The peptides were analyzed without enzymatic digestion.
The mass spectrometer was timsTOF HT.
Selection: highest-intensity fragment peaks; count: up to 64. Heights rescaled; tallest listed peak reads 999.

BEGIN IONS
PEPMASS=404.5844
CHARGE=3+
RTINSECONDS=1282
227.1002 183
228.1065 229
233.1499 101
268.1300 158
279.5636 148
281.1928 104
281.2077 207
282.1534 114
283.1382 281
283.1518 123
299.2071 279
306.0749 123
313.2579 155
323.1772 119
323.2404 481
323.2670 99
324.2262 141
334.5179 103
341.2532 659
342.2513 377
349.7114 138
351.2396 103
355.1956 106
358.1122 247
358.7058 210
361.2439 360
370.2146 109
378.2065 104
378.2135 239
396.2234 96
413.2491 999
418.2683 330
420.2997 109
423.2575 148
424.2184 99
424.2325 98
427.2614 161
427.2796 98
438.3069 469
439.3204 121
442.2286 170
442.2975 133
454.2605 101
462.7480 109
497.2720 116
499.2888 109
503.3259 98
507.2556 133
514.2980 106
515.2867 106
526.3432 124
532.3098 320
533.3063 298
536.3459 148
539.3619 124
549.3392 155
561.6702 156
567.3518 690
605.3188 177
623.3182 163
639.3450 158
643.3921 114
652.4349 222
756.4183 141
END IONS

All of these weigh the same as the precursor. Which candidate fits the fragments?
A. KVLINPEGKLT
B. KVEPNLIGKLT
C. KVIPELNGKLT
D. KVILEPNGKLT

The answer is C, KVIPELNGKLT.

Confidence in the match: 99%
Peak annotations: int(LNGK) 413.2491, b5 567.3518, b3 341.2532, b3-18 323.2404, b4 438.3069, y3 361.2439, y4 418.2683, y5 532.3098, int(GKL) 299.2071, int(PELNGK) 639.3450, a3 313.2579, b5-18 549.3392, b3-17 324.2262, y7-18 756.4183, b4-18 420.2997, y5-18 514.2980, y5-17 515.2867, y2 233.1499